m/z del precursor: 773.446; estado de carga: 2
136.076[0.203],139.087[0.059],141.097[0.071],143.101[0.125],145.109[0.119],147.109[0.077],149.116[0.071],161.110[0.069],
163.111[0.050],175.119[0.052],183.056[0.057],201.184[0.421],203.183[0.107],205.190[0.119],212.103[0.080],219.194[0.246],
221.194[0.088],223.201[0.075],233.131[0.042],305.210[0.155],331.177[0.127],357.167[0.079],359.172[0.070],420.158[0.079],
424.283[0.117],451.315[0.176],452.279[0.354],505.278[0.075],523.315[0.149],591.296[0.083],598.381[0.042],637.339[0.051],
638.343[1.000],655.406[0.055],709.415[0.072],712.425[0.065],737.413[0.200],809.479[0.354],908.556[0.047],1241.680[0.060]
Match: (itraq8)-FADVPGGFK(itraq8) (very strong)
Theoretical neutral mass: 1544.8812 Da | Bond coverage: 8 of 8 | Source protein: Protein fucoxanthin chlorophyll a/c protein (PTTT1_LOCUS50574, A0A8J9X892) | Species: Phaeodactylum tricornutum | Residues the ladder does not order: none
Labelled peaks: {"451.315": "y1", "598.381": "y2", "655.406": "y3", "712.425": "y4", "809.479": "y5", "908.556": "y6", "452.279": "b1", "523.315": "b2", "638.343": "b3", "737.413": "b4", "424.283": "a1", "709.415": "a4", "212.103": "internal PGG", "359.172": "internal PGGF", "305.210": "cleaved tag"}

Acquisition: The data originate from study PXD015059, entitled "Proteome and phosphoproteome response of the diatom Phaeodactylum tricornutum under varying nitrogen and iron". Sample species: Phaeodactylum tricornutum. The protease used was trypsin. MS/MS acquired on LTQ Orbitrap Velos.